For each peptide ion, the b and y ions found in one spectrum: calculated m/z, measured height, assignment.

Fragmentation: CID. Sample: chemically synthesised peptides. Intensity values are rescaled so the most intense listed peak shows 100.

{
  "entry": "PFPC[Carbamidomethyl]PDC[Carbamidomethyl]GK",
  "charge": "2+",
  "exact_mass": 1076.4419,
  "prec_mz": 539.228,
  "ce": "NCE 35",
  "mz_values": [245.128, 364.165, 417.168, 490.702, 502.212, 576.245, 714.292, 736.275, 833.328, 980.396],
  "intensity_values": [22, 5, 67, 7, 4, 7, 3, 2, 100, 1],
  "label": ["b2", "y3", "y7²⁺", "y8²⁺", "b4", "y5", "b6", "y6", "y7", "y8"]
}

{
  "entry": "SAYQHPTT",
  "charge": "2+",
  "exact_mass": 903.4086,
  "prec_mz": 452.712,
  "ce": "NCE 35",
  "mz_values": [159.076, 292.145, 318.166, 322.140, 373.677, 393.182, 409.196, 583.283, 587.257, 684.310, 746.347, 785.358],
  "intensity_values": [22, 10, 18, 11, 72, 13, 6, 25, 15, 1, 100, 9],
  "label": ["b2", "y5²⁺", "y3", "b3", "y6²⁺", "b7²⁺", "y7²⁺", "y5", "b5", "b6", "y6", "b7"]
}

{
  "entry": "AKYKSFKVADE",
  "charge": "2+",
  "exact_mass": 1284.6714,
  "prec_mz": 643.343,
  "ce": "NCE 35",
  "mz_values": [200.139, 263.087, 334.124, 363.203, 398.198, 427.250, 433.193, 462.245, 476.784, 491.298, 512.303, 543.777, 561.288, 569.816, 578.330, 607.824, 708.356, 725.398, 795.388, 853.493, 923.483, 952.561, 1023.599, 1086.547, 1138.625],
  "intensity_values": [5, 7, 3, 10, 2, 2, 3, 6, 7, 9, 20, 15, 15, 100, 19, 6, 11, 5, 33, 12, 18, 16, 9, 27, 2],
  "label": ["b2", "y2", "y3", "b3", "y7²⁺", "b7²⁺", "y4", "y8²⁺", "b8²⁺", "b4", "b9²⁺", "y9²⁺", "y5", "b10²⁺", "b5", "y10²⁺", "y6", "b6", "y7", "b7", "y8", "b8", "b9", "y9", "b10"]
}

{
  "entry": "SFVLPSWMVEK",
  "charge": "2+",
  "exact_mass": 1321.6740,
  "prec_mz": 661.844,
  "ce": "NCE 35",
  "mz_values": [235.108, 334.176, 438.718, 447.260, 495.260, 506.264, 544.313, 692.344, 779.376, 817.424, 876.428, 948.465, 989.512, 1047.533, 1088.581, 1176.576],
  "intensity_values": [14, 36, 5, 23, 4, 2, 3, 1, 2, 1, 100, 1, 27, 2, 18, 1],
  "label": ["b2", "b3", "y7²⁺", "b4", "y8²⁺", "y4", "b5", "y5", "y6", "b7", "y7", "b8", "y8", "b9", "y9", "b10"]
}

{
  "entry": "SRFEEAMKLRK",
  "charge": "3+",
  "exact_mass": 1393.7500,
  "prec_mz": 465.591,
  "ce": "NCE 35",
  "mz_values": [244.140, 272.700, 303.214, 338.220, 360.669, 373.739, 391.209, 416.298, 438.260, 520.251, 544.393, 576.316, 624.830, 649.294, 675.433, 720.331, 746.471, 851.372],
  "intensity_values": [6, 9, 6, 21, 6, 100, 6, 65, 41, 35, 44, 15, 21, 62, 15, 35, 6, 21],
  "label": ["b2", "y4²⁺", "y2", "y5²⁺", "b6²⁺", "y6²⁺", "b3", "y3", "y7²⁺", "b4", "y4", "y9²⁺", "b10²⁺", "b5", "y5", "b6", "y6", "b7"]
}

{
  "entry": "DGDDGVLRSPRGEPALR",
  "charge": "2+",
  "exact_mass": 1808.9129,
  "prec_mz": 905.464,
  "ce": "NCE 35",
  "mz_values": [456.293, 626.368, 642.357, 675.902, 704.413, 761.926, 798.458, 818.408, 819.440, 828.385, 847.950, 895.511, 982.543, 1354.635, 1637.872],
  "intensity_values": [10, 10, 5, 3, 39, 100, 5, 26, 9, 8, 68, 1, 2, 3, 1],
  "label": ["y4", "y11²⁺", "y6", "y12²⁺", "y13²⁺", "y14²⁺", "y7", "b16²⁺", "y15²⁺", "b8", "y16²⁺", "y8", "y9", "b13", "y15"]
}

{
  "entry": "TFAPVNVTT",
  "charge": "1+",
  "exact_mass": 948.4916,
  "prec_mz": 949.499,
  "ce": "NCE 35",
  "mz_values": [417.213, 516.282, 533.293, 630.346, 701.383, 729.393, 830.441],
  "intensity_values": [1, 9, 3, 88, 43, 100, 27],
  "label": ["b4", "b5", "y5", "y6", "y7", "b7", "b8"]
}

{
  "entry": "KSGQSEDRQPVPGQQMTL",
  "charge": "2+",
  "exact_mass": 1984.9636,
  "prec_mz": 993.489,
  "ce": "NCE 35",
  "mz_values": [606.802, 617.289, 685.348, 732.316, 747.868, 749.870, 774.381, 793.386, 811.898, 857.415, 873.450, 877.418, 885.926, 888.417, 927.942, 929.442, 970.503, 1016.476, 1098.561, 1113.528, 1212.597, 1254.662, 1309.650, 1366.671, 1369.689, 1494.729, 1498.732, 1585.764, 1713.823],
  "intensity_values": [1, 3, 1, 15, 4, 2, 83, 1, 8, 1, 2, 15, 3, 8, 26, 22, 11, 11, 1, 1, 100, 21, 2, 3, 5, 3, 1, 2, 1],
  "label": ["b11²⁺", "b6", "y12²⁺", "b7", "b14²⁺", "y13²⁺", "y7", "y14²⁺", "b15²⁺", "y15²⁺", "y8", "b16²⁺", "y16²⁺", "b8", "b17²⁺", "y17²⁺", "y9", "b9", "y10", "b10", "b11", "y11", "b12", "b13", "y12", "b14", "y13", "y14", "y15"]
}

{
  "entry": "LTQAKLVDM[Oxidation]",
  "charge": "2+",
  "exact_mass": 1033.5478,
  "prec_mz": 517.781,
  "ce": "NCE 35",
  "mz_values": [166.053, 215.139, 271.668, 281.080, 311.167, 328.211, 343.198, 380.149, 410.715, 414.235, 435.258, 461.239, 493.233, 542.330, 621.328, 655.414, 692.365, 754.482, 820.423, 869.509, 921.471],
  "intensity_values": [9, 25, 2, 62, 1, 1, 9, 10, 100, 20, 2, 41, 17, 8, 33, 16, 73, 95, 96, 25, 5],
  "label": ["y1", "b2", "b5²⁺", "y2", "y5²⁺", "b6²⁺", "b3", "y3", "y7²⁺", "b4", "b8²⁺", "y8²⁺", "y4", "b5", "y5", "b6", "y6", "b7", "y7", "b8", "y8"]
}

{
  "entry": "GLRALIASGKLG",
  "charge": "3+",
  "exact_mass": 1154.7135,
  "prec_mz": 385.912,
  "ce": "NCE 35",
  "mz_values": [159.113, 231.140, 256.171, 266.658, 312.713, 323.200, 327.214, 348.232, 374.240, 379.742, 391.748, 398.251, 461.272, 484.306, 493.311, 511.335, 532.309, 540.848, 549.853, 624.419, 645.393, 695.456],
  "intensity_values": [4, 21, 17, 76, 100, 14, 4, 84, 50, 57, 6, 3, 90, 3, 3, 46, 71, 4, 4, 54, 4, 9],
  "label": ["y3²⁺", "y5²⁺", "b5²⁺", "y6²⁺", "b6²⁺", "y7²⁺", "b3", "b7²⁺", "y4", "y8²⁺", "b8²⁺", "b4", "y5", "b10²⁺", "y10²⁺", "b5", "y6", "b11²⁺", "y11²⁺", "b6", "y7", "b7"]
}